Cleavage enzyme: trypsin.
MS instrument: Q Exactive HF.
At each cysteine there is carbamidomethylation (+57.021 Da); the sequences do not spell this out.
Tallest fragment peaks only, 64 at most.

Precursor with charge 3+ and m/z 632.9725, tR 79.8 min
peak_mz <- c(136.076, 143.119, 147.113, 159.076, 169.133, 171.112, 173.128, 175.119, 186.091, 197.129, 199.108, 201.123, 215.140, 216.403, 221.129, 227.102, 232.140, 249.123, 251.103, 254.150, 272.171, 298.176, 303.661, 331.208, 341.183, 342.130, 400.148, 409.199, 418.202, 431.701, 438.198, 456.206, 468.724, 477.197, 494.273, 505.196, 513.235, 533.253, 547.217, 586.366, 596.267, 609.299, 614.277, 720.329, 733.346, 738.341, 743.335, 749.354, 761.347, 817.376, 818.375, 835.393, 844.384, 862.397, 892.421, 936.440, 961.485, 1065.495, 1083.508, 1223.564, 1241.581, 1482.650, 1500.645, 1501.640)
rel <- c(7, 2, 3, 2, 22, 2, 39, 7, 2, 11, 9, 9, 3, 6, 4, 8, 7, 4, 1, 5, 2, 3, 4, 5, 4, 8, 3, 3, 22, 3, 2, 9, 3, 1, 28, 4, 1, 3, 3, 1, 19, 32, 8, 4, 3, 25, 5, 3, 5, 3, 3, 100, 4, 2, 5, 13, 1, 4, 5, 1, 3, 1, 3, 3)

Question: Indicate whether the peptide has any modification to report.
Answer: Modifications to report: none.

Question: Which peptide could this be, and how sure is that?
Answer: SLPVGSDGTFTPEDYVGR - 0.99

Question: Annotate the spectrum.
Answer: 136.076 Imm-Y, 159.076 GT internal, 169.133 PV-CO internal, 171.112 TP-CO internal, 173.128 a2+, 175.119 y1+, 197.129 PV internal, 199.108 TP internal, 201.123 b2+, 221.129 TF-CO internal, 227.102 PE internal, 232.140 y2+, 249.123 TF internal, 254.150 PVG internal, 298.176 b3+, 331.208 y3+, 341.183 PVGS internal, 342.130 PED internal, 409.199 y7-H2O++, 418.202 y7++, 456.206 PVGSD internal, 468.724 y8++, 494.273 y4+, 505.196 PEDY internal, 533.253 y9-H2O++, 609.299 y5+, 720.329 y6-H2O+, 738.341 y6+, 817.376 y7-H2O+, 835.393 y7+, 936.440 y8+, 1065.495 y9-H2O+, 1083.508 y9+, 1223.564 y11-H2O+, 1241.581 y11+, 1482.650 y14-H2O+, 1500.645 y14+, 1501.640 y14+ M+1

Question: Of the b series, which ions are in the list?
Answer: b2 and b3.